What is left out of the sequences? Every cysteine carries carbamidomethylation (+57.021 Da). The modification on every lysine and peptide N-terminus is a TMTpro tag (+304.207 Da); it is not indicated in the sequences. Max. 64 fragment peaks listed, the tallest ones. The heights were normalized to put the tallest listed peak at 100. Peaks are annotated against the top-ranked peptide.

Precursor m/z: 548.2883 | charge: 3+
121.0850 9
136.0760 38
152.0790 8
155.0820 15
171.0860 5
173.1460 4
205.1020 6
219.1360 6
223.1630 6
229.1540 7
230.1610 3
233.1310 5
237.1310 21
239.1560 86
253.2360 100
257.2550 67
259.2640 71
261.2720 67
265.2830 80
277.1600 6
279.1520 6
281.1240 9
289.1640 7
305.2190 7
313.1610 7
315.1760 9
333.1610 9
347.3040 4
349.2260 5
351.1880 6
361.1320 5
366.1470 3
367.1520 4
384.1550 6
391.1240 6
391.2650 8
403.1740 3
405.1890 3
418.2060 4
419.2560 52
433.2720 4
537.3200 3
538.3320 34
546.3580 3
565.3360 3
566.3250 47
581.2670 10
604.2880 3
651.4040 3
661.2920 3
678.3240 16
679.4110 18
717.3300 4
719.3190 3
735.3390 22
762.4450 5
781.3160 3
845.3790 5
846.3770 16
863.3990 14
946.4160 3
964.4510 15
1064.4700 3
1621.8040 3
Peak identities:
b1 419.2560
b2 566.3250
imm. Y 136.0760
a2 538.3320
y6 735.3390
b3 679.4110
y5 678.3240
y7-17 846.3770
y8 964.4510
y7 863.3990
y4 581.2670
a1 391.2650
y2 289.1640
b4-18 762.4450
y7-18 845.3790
y6-18 717.3300
y3 418.2060
a3 651.4040
y10-17^2+ 604.2880
y5-17 661.2920
ID: NFITQGPYENR
P(correct): 0.99
Modified residues: only the fixed ones | Elemental formula: C67[13C]7H112N18[15N]2O22 | Calculated mass: 1641.8436 Da | Matched intensity: 32% | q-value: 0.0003 | Stretches of unproven order: N10-R11

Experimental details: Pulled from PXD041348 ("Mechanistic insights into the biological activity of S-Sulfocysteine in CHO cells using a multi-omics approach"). This sample is of Cricetulus griseus origin. Experimental condition: run type: fraction series; strain: CHO-K1 GS; material: cells; extract: tryptic peptides, high pH reversed-phase fraction; fraction: fraction 3. Proteins were subjected to digestion with trypsin. Mass spectrometer used: timsTOF Pro.